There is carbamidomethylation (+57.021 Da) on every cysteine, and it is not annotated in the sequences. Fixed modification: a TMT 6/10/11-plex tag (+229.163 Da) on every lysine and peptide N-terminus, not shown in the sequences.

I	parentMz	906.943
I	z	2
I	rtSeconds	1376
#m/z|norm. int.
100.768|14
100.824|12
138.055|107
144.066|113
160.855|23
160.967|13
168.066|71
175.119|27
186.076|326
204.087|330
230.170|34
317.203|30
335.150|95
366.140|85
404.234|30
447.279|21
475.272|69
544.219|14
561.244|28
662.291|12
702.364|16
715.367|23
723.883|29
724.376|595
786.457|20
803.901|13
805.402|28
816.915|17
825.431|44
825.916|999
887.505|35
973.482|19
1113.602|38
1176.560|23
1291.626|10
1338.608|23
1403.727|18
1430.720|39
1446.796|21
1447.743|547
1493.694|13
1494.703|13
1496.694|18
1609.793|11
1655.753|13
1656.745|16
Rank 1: SSAPTITPECR, carrying O-linked sugar of composition HexNAc1Hex1 (+365.132 Da) at an undetermined site
Conf.: 90%
Runners-up: none in contention
What each peak is: HexNAc fragment 138.055, HexNAc fragment 144.066, HexNAc-2H2O 168.066, y1 175.119, HexNAc-H2O 186.076, HexNAc 204.087, cleaved tag 230.170, b1 317.203, y2 335.150, HexHexNAc 366.140, b2 404.234, a3 447.279, b3 475.272, y4-NH3 544.219, y4 561.244, y5 662.291, Y0++ 724.376, b6 786.457, Y1++ 825.916, b7 887.505, y8 973.482, b9 1113.602, Y0 1447.743

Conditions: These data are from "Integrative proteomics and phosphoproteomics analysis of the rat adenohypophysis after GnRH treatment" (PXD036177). organism=Rattus norvegicus. The protease here was trypsin. These are HCD spectra acquired on Q Exactive HF.